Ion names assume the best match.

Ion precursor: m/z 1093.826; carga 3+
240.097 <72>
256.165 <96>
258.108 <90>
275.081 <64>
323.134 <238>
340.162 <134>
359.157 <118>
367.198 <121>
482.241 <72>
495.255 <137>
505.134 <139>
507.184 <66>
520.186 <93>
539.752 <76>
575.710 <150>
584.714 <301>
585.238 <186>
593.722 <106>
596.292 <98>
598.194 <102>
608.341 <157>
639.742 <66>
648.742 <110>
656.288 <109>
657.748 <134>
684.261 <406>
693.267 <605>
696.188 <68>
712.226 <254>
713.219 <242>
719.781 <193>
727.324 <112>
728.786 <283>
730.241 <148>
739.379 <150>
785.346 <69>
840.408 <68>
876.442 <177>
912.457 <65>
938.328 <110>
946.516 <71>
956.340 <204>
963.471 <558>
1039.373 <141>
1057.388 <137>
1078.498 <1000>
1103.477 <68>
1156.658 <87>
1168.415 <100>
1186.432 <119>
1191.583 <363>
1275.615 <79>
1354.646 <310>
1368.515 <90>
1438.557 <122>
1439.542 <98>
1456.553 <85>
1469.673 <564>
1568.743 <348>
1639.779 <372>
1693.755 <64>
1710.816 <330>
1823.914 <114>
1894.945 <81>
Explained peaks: 367.198 (y3); 495.255 (y4); 608.341 (y5); 739.379 (y6); 876.442 (y7); 963.471 (y8); 482.241 (y8 2+); 1078.498 (y9); 539.752 (y9 2+); 1191.583 (y10); 596.292 (y10 2+); 1354.646 (y11); 1469.673 (y12); 1568.743 (y13); 1639.779 (y14); 1710.816 (y15); 1823.914 (y16); 912.457 (y16 2+); 1894.945 (y17); 1275.615 (y23 2+); 340.162 (b3); 730.241 (b6); 956.340 (b8); 1057.388 (b9); 1186.432 (b10); 1456.553 (b13); 323.134 (b3-NH3); 598.194 (b5-NH3); 713.219 (b6-NH3); 938.328 (b8-H2O); 1039.373 (b9-H2O); 1168.415 (b10-H2O); 1368.515 (b12-NH3); 1438.557 (b13-H2O); 1439.542 (b13-NH3); 240.097 (internal EQ-H2O); 256.165 (internal AAL); 258.108 (internal EQ); 275.081 (internal NC(cam)); 359.157 (internal TEQ); 505.134 (internal NC(cam)DD); 656.288 (internal PETEQA)
Proposed peptides:
#1 QPNC(cam)DDPETEQAALAAVDYIN(deam)SHMLQGYK [confident, 99%]
Explained intensity: 69% | Precursor neutral mass: 3278.456 Da

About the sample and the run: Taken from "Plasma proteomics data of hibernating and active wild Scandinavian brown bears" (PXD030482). Taxonomy: Ursus arctos arctos. Conditions of this sample: material: blood plasma (EDTA); extract: 50K MWCO filter permeate. Proteolysis: trypsin. Fragment spectra were generated by HCD and measured on Q Exactive HF.